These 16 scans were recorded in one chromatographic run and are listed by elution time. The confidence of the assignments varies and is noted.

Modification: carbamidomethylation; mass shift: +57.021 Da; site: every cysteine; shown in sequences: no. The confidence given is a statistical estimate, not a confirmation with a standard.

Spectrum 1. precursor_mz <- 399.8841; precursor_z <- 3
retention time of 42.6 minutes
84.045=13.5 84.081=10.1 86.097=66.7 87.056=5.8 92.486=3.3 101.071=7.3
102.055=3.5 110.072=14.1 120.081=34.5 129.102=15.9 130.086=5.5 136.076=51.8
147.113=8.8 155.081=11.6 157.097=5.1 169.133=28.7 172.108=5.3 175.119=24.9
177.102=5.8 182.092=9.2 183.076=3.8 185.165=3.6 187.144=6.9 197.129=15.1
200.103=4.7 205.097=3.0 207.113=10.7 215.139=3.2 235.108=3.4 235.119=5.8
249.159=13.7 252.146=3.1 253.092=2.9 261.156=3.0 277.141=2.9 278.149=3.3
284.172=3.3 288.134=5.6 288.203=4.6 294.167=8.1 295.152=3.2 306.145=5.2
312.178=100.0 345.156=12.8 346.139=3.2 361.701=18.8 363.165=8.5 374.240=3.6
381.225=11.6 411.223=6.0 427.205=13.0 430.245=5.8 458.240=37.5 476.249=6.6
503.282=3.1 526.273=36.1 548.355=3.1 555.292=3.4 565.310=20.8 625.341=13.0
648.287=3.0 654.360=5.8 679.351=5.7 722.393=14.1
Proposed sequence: QAYLPVVDHR
Estimated probability: 0.99
Peak labels: y2 = 312.178, imm(L/I) = 86.097, imm(Y) = 136.076, b4-H2O = 458.240, y4 = 526.273, PV-CO internal = 169.133, y1 = 175.119, y6^2+ = 361.701, PV internal = 197.129, imm(H) = 110.072, y6 = 722.393, imm(Q-NH3) = 84.045, y3 = 427.205, y5 = 625.341, b3-H2O = 345.156, AY-CO internal = 207.113, b2-H2O = 182.092, b3 = 363.165, y2-H2O = 294.167, a1 = 101.071, b4 = 476.249, PVVD internal = 411.223, b6-H2O = 654.360, a2 = 172.108, b2 = 200.103, b2-NH3 = 183.076, AY internal = 235.108, b5-H2O = 555.292, y2-NH3 = 295.152, b3-NH3 = 346.139, DH internal = 253.092

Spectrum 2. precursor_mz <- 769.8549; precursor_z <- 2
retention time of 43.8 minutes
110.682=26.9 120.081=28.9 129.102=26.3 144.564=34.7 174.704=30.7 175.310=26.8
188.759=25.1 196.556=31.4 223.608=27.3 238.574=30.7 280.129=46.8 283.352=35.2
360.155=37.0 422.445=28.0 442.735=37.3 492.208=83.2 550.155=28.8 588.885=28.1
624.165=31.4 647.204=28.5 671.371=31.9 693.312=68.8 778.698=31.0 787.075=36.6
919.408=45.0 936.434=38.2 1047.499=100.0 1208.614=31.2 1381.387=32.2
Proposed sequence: RAGCTFPEKPDFN
Estimated probability: 0.90
Peak labels: b9 = 1047.499, y4 = 492.208, b6 = 693.312, y2 = 280.129, b8 = 919.408, PDF internal = 360.155, imm(F) = 120.081

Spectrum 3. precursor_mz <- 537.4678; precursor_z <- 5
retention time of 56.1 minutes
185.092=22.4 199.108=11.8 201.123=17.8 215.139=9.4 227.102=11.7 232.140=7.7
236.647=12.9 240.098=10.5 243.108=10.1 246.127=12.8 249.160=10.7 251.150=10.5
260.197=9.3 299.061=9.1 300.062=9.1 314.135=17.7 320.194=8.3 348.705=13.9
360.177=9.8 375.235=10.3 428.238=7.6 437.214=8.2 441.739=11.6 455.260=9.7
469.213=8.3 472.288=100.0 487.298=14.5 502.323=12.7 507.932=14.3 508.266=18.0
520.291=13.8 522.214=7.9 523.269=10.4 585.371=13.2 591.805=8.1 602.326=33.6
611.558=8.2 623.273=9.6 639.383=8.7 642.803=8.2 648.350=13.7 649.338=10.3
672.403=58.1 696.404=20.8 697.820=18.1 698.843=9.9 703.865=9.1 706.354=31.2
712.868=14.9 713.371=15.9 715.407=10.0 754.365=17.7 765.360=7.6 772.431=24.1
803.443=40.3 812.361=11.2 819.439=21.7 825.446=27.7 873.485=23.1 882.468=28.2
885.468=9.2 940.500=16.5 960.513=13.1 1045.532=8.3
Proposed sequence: GGQCLHTCSLRPTGIYGEGHELIK
Estimated probability: 0.90
Peak labels: y8 = 882.468, y7 = 825.446, y6 = 696.404, y6^2+ = 348.705, y4 = 502.323, y8^2+ = 441.739, y9^2+ = 523.269, b3 = 243.108, y2 = 260.197, y5 = 639.383, y5^2+ = 320.194, y9 = 1045.532

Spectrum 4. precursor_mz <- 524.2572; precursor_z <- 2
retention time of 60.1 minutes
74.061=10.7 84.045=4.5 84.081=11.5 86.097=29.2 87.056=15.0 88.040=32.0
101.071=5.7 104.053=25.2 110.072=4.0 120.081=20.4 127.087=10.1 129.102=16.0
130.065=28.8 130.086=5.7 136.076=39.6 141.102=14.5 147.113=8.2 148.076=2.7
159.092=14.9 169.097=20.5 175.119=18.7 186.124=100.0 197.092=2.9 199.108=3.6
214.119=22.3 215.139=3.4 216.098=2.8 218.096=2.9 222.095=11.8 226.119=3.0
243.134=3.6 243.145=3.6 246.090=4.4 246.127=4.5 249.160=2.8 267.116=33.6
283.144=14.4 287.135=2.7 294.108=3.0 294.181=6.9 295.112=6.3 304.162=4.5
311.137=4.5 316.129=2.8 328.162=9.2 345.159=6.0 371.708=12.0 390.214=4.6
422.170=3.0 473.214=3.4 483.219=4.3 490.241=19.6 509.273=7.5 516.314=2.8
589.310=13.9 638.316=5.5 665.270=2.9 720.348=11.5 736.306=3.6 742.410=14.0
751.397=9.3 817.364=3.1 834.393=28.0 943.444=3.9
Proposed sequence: NVNMVWER
Estimated probability: 0.99
Peak labels: a2 = 186.124, y6 = 834.393, imm(M) = 104.053, b2 = 214.119, y3 = 490.241, y1 = 175.119, a1 = 87.056, imm(W) = 159.092, y4 = 589.310, y5 = 720.348, b3 = 328.162, VNM internal = 345.159, y2 = 304.162, imm(E-H2O) = 84.045, b3-NH3 = 311.137, y3-NH3 = 473.214, y6-NH3 = 817.364, b2-NH3 = 197.092, y2-NH3 = 287.135

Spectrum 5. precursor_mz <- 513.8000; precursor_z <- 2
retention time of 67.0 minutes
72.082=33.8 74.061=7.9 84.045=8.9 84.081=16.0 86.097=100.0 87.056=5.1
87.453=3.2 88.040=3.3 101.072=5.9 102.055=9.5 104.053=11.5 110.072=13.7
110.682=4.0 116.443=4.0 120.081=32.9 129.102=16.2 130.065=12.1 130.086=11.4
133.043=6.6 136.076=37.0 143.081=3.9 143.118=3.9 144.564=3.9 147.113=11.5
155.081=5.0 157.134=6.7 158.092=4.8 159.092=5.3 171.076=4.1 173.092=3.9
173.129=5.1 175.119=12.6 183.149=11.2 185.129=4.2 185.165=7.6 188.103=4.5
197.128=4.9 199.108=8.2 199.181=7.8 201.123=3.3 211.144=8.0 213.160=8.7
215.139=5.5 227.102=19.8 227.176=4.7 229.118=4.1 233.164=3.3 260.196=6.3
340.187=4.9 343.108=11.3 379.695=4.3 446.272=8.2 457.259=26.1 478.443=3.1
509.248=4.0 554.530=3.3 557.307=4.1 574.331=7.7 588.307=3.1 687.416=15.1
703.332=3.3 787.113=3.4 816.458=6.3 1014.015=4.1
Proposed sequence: LPELQSALR
Estimated probability: 0.99
Peak labels: imm(L/I) = 86.097, y8^2+ = 457.259, y6 = 687.416, y1 = 175.119, a2 = 183.149, imm(E) = 102.055, imm(E-H2O) = 84.045, y4 = 446.272, b2 = 211.144, y5 = 574.331, y7 = 816.458, imm(Q) = 101.072, b3 = 340.187, y1-NH3 = 158.092, y5-NH3 = 557.307

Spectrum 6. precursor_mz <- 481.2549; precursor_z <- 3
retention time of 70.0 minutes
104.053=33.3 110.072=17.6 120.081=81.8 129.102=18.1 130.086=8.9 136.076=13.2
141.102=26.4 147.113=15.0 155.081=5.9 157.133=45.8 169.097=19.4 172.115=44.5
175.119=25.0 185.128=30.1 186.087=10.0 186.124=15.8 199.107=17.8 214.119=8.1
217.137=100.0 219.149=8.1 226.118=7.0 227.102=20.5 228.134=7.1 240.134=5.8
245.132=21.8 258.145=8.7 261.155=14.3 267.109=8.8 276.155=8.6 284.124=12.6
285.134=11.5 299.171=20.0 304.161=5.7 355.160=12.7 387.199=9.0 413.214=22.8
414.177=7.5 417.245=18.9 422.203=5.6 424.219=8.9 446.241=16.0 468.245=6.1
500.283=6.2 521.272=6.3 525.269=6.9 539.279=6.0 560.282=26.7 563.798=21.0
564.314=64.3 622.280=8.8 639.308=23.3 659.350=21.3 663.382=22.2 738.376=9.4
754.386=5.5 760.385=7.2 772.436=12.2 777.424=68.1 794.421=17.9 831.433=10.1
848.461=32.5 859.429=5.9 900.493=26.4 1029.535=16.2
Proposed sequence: MIAPEGALVFHEK
Estimated probability: 0.99
Peak labels: a2 = 217.137, imm(F) = 120.081, imm(M) = 104.053, y4 = 560.282, y8 = 900.493, b2 = 245.132, y5 = 659.350, y10^2+ = 563.798, y1-H2O = 129.102, imm(H) = 110.072, b10 = 1029.535, y1 = 147.113, APEG internal = 355.160, PEG internal = 284.124, y6 = 772.436, y1-NH3 = 130.086, y2-H2O = 258.145, y2 = 276.155, FHE internal = 414.177, PEGAL internal = 468.245

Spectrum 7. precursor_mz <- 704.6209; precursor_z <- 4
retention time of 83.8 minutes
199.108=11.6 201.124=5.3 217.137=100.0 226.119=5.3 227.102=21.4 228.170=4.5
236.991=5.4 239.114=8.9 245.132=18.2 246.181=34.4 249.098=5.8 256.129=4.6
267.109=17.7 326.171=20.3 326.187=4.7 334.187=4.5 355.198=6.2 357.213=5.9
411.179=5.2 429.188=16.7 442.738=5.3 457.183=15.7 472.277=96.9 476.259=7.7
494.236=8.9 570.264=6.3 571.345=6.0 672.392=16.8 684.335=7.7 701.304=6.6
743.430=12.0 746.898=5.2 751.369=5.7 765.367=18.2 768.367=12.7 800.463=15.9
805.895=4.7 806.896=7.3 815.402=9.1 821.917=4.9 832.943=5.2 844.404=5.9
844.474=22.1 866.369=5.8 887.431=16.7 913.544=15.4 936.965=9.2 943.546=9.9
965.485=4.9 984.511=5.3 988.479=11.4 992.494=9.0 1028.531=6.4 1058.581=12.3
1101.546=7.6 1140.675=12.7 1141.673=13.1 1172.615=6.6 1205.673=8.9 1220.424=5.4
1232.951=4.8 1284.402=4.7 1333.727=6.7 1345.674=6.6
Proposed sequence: MIGFDHPTIPVHHQYVVTATVPEVK
Estimated probability: 0.99
Peak labels: a2 = 217.137, y4 = 472.277, y2 = 246.181, y8 = 844.474, PE internal = 227.102, VPE internal = 326.171, b2 = 245.132, y6 = 672.392, HQY internal = 429.188, b15^2+ = 887.431, GFDH internal = 457.183, y7 = 743.430, PT internal = 199.108, y9 = 943.546, b16^2+ = 936.965, y11 = 1205.673, y12 = 1333.727, b6 = 701.304, b12 = 1345.674, y5 = 571.345, y3-H2O = 357.213, VT internal = 201.124, b14^2+ = 805.895, PVH internal = 334.187, y2-H2O = 228.170

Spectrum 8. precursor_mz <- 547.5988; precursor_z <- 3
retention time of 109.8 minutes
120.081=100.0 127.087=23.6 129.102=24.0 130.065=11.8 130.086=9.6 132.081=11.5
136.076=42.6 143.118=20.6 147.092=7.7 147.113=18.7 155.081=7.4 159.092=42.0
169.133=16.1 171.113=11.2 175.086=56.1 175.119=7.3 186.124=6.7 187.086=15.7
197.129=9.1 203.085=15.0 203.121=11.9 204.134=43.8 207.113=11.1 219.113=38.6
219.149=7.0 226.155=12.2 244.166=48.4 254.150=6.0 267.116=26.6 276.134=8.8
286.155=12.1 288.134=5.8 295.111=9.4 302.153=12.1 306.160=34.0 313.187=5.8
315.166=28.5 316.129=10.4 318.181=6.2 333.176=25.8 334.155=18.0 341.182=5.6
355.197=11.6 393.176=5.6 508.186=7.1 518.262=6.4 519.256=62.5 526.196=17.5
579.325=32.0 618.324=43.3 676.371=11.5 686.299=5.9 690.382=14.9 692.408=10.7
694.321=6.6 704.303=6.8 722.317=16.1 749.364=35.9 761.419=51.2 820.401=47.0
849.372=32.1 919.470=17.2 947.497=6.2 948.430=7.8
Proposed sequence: YMSSGPVVAMVWEGK
Estimated probability: 0.99
Peak labels: y4 = 519.256, y7 = 820.401, y2 = 204.134, y5 = 618.324, imm(Y) = 136.076, imm(W) = 159.092, y6 = 749.364, y3-H2O = 315.166, a2 = 267.116, y3 = 333.176, y1-H2O = 129.102, y1 = 147.113, b5 = 526.196, y8 = 919.470, b7 = 722.317, VAM internal = 302.153, y1-NH3 = 130.086, b2 = 295.111, b5-H2O = 508.186, b7-H2O = 704.303, y2-H2O = 186.124, a7 = 694.321, GPV internal = 254.150, SGPV internal = 341.182

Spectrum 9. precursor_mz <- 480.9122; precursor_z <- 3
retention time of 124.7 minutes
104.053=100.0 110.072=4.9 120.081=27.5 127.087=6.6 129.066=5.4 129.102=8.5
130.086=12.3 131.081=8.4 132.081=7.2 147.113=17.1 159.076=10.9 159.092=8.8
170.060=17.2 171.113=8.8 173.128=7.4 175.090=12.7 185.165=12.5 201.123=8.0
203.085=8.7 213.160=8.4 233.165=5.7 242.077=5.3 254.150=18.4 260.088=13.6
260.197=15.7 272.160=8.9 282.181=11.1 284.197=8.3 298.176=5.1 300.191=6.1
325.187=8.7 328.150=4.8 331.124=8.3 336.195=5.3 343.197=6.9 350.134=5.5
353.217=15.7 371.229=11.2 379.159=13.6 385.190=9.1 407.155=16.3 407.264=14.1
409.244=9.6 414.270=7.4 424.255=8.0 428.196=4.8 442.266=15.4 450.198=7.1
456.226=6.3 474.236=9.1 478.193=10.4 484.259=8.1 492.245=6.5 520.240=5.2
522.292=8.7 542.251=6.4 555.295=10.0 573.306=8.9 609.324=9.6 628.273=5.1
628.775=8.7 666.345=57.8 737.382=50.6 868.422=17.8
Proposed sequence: ASLVAMMAGSDFIK
Estimated probability: 0.99
Peak labels: imm(M) = 104.053, y6 = 666.345, y7 = 737.382, imm(F) = 120.081, b3-H2O = 254.150, y8 = 868.422, y1 = 147.113, GSDF internal = 407.155, y2 = 260.197, b4-H2O = 353.217, b5 = 442.266, y3 = 407.264, GSD internal = 260.088, AM-CO internal = 175.090, LV-CO internal = 185.165, y1-NH3 = 130.086, b4 = 371.229, SLV-H2O internal = 282.181, b2 = 159.076, b6-H2O = 555.295, y5 = 609.324, b6 = 573.306, b3 = 272.160, VA internal = 171.113, y4 = 522.292, AM internal = 203.085, y1-H2O = 129.102, a2 = 131.081, LV internal = 213.160, AGSD internal = 331.124, LVA internal = 284.197, b5-H2O = 424.255, SL internal = 201.123, a5 = 414.270, SL-CO internal = 173.128, SLV internal = 300.191, SDF internal = 350.134, AG internal = 129.066, GSD-H2O internal = 242.077

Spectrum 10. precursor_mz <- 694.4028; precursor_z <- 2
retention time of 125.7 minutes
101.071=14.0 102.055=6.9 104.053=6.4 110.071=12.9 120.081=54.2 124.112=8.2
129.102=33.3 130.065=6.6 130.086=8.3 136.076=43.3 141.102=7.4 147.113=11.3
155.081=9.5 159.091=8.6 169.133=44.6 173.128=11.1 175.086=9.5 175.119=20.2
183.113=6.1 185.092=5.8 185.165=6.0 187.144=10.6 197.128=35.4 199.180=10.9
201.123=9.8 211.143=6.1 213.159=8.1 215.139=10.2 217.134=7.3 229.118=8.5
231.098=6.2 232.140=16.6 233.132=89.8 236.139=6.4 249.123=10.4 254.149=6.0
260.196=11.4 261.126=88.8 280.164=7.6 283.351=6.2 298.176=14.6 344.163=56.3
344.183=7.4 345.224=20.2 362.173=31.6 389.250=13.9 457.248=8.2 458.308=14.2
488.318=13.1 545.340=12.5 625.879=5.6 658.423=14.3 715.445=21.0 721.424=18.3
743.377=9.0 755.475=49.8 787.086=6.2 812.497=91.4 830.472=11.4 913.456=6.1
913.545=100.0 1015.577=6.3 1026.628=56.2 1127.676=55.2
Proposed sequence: M(+15.99)LTLTGPLSIIGR
Estimated probability: 0.99
Peak labels: y9 = 913.545, y8 = 812.497, a2 = 233.132, b2 = 261.126, b3-H2O = 344.163, y10 = 1026.628, y11 = 1127.676, y7 = 755.475, b2-CH4SO = 197.128, b3 = 362.173, y1 = 175.119, y3 = 345.224, y2 = 232.140, b3-CH4SO = 298.176, y6 = 658.423, y4 = 458.308, y5 = 545.340, LS-CO internal = 173.128, LT-CO internal = 187.144, LT internal = 215.139, LS internal = 201.123, GP internal = 155.081, b4-H2O = 457.248, imm(M) = 104.053, PL internal = 211.143, LS-H2O internal = 183.113

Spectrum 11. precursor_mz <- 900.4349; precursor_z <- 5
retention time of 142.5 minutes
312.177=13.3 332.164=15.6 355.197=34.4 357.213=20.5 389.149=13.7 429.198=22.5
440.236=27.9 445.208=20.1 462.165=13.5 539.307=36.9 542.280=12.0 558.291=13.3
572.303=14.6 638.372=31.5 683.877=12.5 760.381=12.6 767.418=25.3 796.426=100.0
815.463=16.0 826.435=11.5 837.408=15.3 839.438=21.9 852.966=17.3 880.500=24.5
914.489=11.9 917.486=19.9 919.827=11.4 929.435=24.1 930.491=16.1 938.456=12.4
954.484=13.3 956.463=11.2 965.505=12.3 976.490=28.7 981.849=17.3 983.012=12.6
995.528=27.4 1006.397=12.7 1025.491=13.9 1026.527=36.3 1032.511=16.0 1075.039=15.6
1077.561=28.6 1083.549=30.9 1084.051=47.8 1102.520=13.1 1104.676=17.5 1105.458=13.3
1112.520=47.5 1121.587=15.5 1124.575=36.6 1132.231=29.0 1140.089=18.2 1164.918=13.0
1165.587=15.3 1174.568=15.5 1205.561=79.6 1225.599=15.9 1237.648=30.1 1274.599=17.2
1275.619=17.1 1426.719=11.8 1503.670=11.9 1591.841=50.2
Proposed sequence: MLSEANACEVWIDEKEQWLNSMEIPEKLEDLEVVQHR
Estimated probability: 0.99
Peak labels: y13^2+ = 796.426, y13 = 1591.841, y18^2+ M+1 = 1084.051, y4 = 539.307, y9 = 1124.575, y17^2+ = 1026.527, PEK internal = 355.197, y5 = 638.372, y18^2+ = 1083.549, y10 = 1237.648, y3 = 440.236, y8 = 995.528, y6 = 767.418, y7 = 880.500, y15^2+ = 917.486, y19^2+ = 1140.089, y14^2+ = 852.966, b3 = 332.164, y18-NH3^2+ = 1075.039, CEV internal = 389.149, NSME internal = 462.165, y2 = 312.177, b10 = 1105.458, y28^3+ = 1164.918, b9 = 1006.397, y16^2+ = 983.012

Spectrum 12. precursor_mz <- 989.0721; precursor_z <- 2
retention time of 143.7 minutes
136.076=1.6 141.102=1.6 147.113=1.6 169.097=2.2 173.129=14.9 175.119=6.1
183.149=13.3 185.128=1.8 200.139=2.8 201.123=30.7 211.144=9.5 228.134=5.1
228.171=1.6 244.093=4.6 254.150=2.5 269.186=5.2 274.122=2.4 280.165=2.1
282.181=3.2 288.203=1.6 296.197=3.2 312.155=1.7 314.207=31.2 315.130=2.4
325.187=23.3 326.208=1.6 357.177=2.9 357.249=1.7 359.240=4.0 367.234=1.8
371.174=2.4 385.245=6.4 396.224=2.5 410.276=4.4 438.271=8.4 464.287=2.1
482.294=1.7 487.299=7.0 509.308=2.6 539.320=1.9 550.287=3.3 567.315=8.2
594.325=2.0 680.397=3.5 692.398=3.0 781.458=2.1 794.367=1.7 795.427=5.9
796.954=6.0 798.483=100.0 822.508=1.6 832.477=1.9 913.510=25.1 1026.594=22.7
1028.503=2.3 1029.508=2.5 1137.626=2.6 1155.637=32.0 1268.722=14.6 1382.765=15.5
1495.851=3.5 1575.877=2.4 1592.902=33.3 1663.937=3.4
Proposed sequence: SLLAPLNLEIDPTIQAIR
Estimated probability: 0.99
Peak labels: y7 = 798.483, y14 = 1592.902, y10 = 1155.637, b3 = 314.207, b2 = 201.123, y8 = 913.510, PLN internal = 325.187, y9 = 1026.594, y12 = 1382.765, a2 = 173.129, y11 = 1268.722, PL-CO internal = 183.149, PL internal = 211.144, PLNL internal = 438.271, PLNLE internal = 567.315, y4 = 487.299, b4 = 385.245, y1 = 175.119, y14^2+ = 796.954, LN internal = 228.134, y3 = 359.240, PLNLEI internal = 680.397, y13 = 1495.851, y15 = 1663.937, b3-H2O = 296.197, LAP internal = 282.181, b7-NH3 = 692.398, NLE internal = 357.177, LN-CO internal = 200.139, y10-H2O = 1137.626, APLN internal = 396.224, y14-NH3 = 1575.877, AP internal = 169.097, y7-NH3 = 781.458, b5-H2O = 464.287, y15^2+ = 832.477, b4-H2O = 367.234, LA internal = 185.128, a4 = 357.249, b5 = 482.294, b8 = 822.508, AP-CO internal = 141.102, y2 = 288.203

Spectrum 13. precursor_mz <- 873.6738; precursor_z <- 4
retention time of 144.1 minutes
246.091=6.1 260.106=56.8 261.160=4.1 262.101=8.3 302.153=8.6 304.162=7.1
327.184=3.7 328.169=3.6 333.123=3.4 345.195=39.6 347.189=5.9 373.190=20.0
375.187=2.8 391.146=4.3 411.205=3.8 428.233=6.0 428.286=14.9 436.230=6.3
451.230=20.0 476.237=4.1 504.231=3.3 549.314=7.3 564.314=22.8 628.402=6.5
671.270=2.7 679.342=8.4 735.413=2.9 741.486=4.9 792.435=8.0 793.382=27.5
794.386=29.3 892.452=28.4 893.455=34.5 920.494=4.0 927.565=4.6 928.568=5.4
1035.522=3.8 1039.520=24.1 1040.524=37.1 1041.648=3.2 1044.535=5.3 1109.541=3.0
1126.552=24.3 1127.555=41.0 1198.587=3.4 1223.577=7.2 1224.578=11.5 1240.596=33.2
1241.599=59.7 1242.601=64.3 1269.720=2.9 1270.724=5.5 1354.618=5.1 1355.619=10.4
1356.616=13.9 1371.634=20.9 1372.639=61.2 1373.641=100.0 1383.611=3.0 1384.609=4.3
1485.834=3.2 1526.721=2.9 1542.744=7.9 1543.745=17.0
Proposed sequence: KPPSFTDASIVATELLNCGYEYDQGSVIFNR
Estimated probability: 0.80
Alternative assignments: PKPSFTDASIVATELLNCGYEYDQGSVIFNR - 0.05
The peaks leave doubt about the order of one residue pair.
Peak labels (best match): y21^2+ = 1224.578, y7 = 792.435, y4 = 549.314, y3 = 436.230, b10 = 1044.535, y8 = 920.494, y9 = 1035.522, y10 = 1198.587, y6 = 735.413

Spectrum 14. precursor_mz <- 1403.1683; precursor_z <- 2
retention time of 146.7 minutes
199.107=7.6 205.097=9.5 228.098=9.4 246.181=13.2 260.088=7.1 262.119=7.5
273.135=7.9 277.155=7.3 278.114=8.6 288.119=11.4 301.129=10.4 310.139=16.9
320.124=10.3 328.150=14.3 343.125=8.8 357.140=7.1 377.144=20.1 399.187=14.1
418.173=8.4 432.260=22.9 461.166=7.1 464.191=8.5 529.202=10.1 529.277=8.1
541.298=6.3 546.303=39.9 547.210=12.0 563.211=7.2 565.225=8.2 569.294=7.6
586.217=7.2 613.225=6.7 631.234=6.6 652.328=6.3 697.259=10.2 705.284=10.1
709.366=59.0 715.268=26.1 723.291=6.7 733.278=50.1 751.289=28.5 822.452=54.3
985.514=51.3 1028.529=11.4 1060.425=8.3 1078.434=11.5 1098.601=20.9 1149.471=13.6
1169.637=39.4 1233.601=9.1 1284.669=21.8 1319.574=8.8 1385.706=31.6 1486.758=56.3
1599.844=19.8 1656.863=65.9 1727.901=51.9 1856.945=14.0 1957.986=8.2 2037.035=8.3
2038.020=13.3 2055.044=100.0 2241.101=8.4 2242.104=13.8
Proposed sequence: GFGDSTGEPTEAGLTTDALYLYNWVK
Estimated probability: 0.99
Peak labels: y18 = 2055.044, y14 = 1656.863, y5 = 709.366, y12 = 1486.758, y6 = 822.452, y15 = 1727.901, y7 = 985.514, b8-H2O = 733.278, y4 = 546.303, y9 = 1169.637, y11 = 1385.706, b8 = 751.289, y3 = 432.260, y10 = 1284.669, y8 = 1098.601, b4 = 377.144, y13 = 1599.844, EPT-H2O internal = 310.139, EPT internal = 328.150, PTEA internal = 399.187, y16 = 1856.945, y20 M+1 = 2242.104, b12 = 1149.471, y18-NH3 = 2038.020, y2 = 246.181, b6-H2O = 547.210, b11 = 1078.434, TGE internal = 288.119, NW internal = 301.129, FGD internal = 320.124, b2 = 205.097, b14 = 1319.574, YN internal = 278.114, YNW internal = 464.191, y20 = 2241.101, b11-H2O = 1060.425, y18-H2O = 2037.035, b6 = 565.225, y17 = 1957.986, y4-NH3 = 529.277, NW-CO internal = 273.135, PTEAGL internal = 569.294, PT internal = 199.107, b3 = 262.119, LY internal = 277.155, GDS internal = 260.088, a8 = 723.291

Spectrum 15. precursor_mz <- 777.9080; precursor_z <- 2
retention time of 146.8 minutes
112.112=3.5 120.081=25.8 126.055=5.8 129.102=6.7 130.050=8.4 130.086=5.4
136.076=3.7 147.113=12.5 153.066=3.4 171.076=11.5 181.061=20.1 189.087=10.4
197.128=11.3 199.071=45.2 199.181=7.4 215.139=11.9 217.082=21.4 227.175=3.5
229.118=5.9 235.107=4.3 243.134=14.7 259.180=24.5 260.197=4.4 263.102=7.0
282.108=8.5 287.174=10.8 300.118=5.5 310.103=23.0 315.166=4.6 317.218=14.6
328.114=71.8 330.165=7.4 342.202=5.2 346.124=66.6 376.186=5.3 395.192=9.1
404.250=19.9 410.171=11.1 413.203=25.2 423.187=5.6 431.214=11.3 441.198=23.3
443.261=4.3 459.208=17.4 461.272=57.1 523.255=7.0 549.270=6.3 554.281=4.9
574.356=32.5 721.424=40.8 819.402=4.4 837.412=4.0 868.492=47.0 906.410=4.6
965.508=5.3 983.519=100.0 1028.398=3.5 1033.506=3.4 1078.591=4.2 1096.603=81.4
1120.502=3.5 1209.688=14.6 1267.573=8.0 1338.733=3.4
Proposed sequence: ESEIIDFFLGSGLK
Estimated probability: 0.99
Peak labels: y9 = 983.519, y10 = 1096.603, b3-H2O = 328.114, b3 = 346.124, y5 = 461.272, y8 = 868.492, b2-H2O = 199.071, y7 = 721.424, y6 = 574.356, imm(F) = 120.081, b4-H2O = 441.198, b2 = 217.082, y4 = 404.250, b4 = 459.208, EI internal = 243.134, y3 = 317.218, y11 = 1209.688, y1 = 147.113, EI-CO internal = 215.139, a4 = 431.214, DFF internal = 410.171, a2 = 189.087, SEI internal = 330.165, II-CO internal = 199.181, IDFF internal = 523.255, DF internal = 263.102, y1-H2O = 129.102, ID internal = 229.118, y1-NH3 = 130.086, y9-H2O = 965.508, IDF internal = 376.186, IID internal = 342.202, b5-H2O = 554.281, LGSG internal = 315.166, y2 = 260.197, y5-H2O = 443.261, DF-CO internal = 235.107, y10-H2O = 1078.591, II internal = 227.175, y12 = 1338.733

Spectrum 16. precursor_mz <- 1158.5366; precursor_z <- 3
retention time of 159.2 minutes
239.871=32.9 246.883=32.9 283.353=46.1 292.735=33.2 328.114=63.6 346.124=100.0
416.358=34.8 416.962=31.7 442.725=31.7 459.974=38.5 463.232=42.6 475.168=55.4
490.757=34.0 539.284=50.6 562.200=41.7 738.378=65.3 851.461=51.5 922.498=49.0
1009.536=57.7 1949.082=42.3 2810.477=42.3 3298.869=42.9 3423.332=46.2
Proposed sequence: (+42.01)-SSEESPEYSPFFAVMGASAAMVFSALGAAYGTAK
Estimated probability: 0.60
Peak labels: b3 = 346.124, y8 = 738.378, b3-H2O = 328.114, y11 = 1009.536, b4 = 475.168, y9 = 851.461, y5 = 539.284, y10 = 922.498, PFFA internal = 463.232, b5 = 562.200

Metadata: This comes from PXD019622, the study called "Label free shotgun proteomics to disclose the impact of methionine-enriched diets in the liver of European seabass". Sample origin: Dicentrarchus labrax. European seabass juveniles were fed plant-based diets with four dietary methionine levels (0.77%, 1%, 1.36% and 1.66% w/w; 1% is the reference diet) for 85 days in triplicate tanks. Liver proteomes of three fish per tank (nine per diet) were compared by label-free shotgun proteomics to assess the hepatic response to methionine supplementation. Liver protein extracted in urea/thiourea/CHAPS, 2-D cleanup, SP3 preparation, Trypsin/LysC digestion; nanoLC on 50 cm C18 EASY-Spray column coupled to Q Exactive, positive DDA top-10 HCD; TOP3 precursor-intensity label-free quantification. Recorded for this sample: material: liver; time: 85 days of feeding. Proteins were cut into peptides with trypsin. Mass spectrometer used: Q Exactive.